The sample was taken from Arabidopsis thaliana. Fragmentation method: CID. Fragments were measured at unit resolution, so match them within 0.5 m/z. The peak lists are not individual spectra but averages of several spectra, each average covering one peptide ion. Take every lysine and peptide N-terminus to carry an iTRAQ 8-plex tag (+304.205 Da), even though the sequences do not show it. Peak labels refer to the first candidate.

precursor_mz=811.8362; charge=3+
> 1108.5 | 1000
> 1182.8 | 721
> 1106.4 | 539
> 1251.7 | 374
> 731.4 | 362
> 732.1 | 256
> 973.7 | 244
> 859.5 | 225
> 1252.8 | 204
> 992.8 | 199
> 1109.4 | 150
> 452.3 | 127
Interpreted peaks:
1182.8: b9
1251.7: y8
731.4: y10++
859.5: b6
1252.8: y8 M+1
Interpretation: SLLALGLPIPAYDQLLK - 60%; something unlisted - 40%